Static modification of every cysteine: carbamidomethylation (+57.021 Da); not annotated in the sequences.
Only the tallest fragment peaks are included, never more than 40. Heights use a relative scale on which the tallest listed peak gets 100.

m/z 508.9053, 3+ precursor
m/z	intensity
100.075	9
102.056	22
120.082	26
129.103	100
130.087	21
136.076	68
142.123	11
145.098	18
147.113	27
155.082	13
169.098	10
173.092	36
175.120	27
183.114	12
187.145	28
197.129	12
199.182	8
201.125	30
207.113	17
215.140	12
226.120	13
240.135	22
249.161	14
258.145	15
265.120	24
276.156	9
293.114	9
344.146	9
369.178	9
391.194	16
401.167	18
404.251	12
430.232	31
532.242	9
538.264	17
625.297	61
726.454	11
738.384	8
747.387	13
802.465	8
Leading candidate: AEQNDQTLSFSER [90%]
Mods: none | Elemental formula: C62H97N19O26 | Monoisotopic mass: 1523.6852 Da | Share of listed intensity explained: 29% | Bond coverage: 5 of 12 | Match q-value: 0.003 | Source protein: Tetratricopeptide repeat-like domain-containing protein (HMPREF9195_00139, A0AA87NU22) | Residues: 2-14 | Observed mass: 1523.694 Da
Interpreted peaks: 102.056 -> imm E, 120.082 -> imm F, 173.092 -> a2, 175.120 -> y1, 391.194 -> y3, 430.232 -> internal QTLS, 538.264 -> y4, 625.297 -> y5, 738.384 -> y6

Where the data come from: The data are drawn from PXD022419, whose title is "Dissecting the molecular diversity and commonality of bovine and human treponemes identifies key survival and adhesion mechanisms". Protease used: trypsin. MS/MS acquired on Q Exactive.